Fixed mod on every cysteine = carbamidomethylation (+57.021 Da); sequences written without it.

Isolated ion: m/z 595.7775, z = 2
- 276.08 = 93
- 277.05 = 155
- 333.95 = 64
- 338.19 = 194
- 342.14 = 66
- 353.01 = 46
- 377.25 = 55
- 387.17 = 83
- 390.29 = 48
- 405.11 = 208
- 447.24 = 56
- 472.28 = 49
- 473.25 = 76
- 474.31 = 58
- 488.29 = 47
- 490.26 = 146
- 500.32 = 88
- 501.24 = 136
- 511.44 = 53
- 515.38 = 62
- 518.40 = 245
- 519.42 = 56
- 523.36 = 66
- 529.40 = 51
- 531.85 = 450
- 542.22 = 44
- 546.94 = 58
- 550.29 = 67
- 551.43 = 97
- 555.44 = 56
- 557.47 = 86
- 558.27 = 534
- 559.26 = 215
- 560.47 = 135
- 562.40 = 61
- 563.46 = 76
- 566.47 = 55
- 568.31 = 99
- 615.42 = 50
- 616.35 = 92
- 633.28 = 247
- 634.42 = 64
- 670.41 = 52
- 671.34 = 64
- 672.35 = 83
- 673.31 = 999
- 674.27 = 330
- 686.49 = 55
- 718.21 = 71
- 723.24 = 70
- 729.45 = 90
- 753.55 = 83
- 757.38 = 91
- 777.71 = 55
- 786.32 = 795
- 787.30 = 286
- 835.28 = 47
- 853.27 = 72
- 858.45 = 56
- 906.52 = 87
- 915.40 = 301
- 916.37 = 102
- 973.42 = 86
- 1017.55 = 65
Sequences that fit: {"AGFELDGYYR": "almost certain, 99%"}
Mods: none
Error: +0.0 ppm
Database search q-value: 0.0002
Organism: Trypanosoma cruzi
Annotated peaks: y5 = 673.31; y6 = 786.32; y4 = 558.27; y8(2+) = 531.85; y5 13C = 674.27; y7 = 915.40; y6 13C = 787.30; b6 = 633.28; b5 = 518.40; y4 13C = 559.26; b4 = 405.11; y2 = 338.19; a5 = 490.26; y3 = 501.24; y7 13C = 916.37; y9-H2O(2+) = 551.43; b3 = 276.08; b5-H2O = 500.32; b7-H2O = 672.35; b4-H2O = 387.17; b8 = 853.27; b6 13C = 634.42; b5 13C = 519.42; a4 = 377.25; b8-H2O = 835.28

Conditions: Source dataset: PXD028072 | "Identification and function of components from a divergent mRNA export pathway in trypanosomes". organism=Trypanosoma cruzi Dm28c. Conditions of this sample: strain: Dm28c; genotype: wild type. The proteins underwent trypsin digestion. Instrument | LTQ Orbitrap XL ETD. MS2 resolution: low (0.5 m/z tolerance).